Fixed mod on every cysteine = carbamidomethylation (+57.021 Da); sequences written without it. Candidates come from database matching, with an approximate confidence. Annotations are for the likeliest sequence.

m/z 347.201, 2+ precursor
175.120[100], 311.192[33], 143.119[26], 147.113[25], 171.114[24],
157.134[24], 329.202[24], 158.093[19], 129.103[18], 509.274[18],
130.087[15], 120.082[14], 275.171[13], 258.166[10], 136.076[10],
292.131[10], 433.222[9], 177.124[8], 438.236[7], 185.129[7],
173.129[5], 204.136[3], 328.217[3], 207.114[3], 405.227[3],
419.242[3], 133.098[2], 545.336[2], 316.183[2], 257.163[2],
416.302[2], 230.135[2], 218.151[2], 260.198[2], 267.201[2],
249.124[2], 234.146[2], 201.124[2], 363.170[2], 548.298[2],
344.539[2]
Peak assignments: y1 147.11; a2 157.13; y1-H2O 129.10; y5 509.27; y1-NH3 130.09; y3 275.17; Y immonium 136.08; internal AYG 292.13; y4 438.24; b2 185.13; y3-H2O 257.16; y2 218.15; y2-NH3 201.12; internal AYGA 363.17
Call: ALAYGAK [0.99]
Molecular formula: C32H52N8O9; Bond coverage: 5 of 6; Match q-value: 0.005; Precursor neutral mass: 692.387 Da; Residues whose order the peaks leave open: A1-L2

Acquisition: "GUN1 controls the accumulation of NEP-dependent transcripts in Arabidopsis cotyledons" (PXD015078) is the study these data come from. Species: Arabidopsis thaliana. Sample conditions: strain: Col-0; genotype: wild type; material: seedlings (cotyledons); treatment: none (no lincomycin); time: 6 days after sowing; extract: soluble protein fraction. The peptides result from digestion with trypsin. Which instrument? Q Exactive.